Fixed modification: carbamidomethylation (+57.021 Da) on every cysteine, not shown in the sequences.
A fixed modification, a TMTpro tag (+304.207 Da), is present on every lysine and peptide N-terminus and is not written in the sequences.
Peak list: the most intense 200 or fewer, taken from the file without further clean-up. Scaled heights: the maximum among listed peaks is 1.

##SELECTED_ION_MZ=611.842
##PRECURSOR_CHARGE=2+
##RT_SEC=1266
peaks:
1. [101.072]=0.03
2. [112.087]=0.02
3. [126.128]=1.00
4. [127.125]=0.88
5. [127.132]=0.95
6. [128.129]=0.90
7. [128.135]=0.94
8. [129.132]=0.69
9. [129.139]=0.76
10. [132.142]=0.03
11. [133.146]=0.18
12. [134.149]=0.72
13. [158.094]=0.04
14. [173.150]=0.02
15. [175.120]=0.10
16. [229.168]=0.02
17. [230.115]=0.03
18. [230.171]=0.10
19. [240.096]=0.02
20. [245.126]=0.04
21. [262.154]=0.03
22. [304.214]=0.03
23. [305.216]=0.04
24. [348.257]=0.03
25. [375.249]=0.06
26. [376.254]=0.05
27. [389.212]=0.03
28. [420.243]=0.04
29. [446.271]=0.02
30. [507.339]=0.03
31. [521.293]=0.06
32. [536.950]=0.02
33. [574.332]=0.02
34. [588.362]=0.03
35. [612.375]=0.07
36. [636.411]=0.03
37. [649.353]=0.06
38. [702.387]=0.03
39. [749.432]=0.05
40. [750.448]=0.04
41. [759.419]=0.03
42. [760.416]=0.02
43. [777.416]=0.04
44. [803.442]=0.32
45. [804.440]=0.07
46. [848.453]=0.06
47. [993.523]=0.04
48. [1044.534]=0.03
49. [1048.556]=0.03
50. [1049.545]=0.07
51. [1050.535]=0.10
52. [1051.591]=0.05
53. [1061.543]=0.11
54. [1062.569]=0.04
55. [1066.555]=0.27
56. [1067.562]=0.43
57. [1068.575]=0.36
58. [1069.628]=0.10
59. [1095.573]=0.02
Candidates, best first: {"DTQQALSR": "99%"}
Share of listed intensity explained: 78% | Backbone bonds with an ion: 7 of 7 | Organism: Mus musculus | Neutral mass: 1221.669 Da | Order not shown by the fragments: none
Fragment ions: 101.072 imm(Q), 112.087 imm(R-NH3), 126.128 tag reporter, 127.125 tag reporter, 127.132 tag reporter, 128.129 tag reporter, 128.135 tag reporter, 129.132 tag reporter, 129.139 tag reporter, 132.142 tag reporter, 133.146 tag reporter, 134.149 tag reporter, 158.094 y1-NH3, 175.120 y1, 245.126 y2-NH3, 262.154 y2, 305.216 tag ion, 420.243 b1, 446.271 y4, 521.293 b2, 574.332 y5, 649.353 b3, 702.387 y6, 777.416 b4, 803.442 y7, 804.440 y7 iso1, 848.453 b5, 1048.556 b7

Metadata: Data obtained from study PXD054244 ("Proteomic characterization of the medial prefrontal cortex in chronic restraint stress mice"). Organism(s): Mus musculus. Experimental condition: material: medial prefrontal cortex. Digestion of the proteins employed trypsin. Recorded on Orbitrap Fusion Lumos.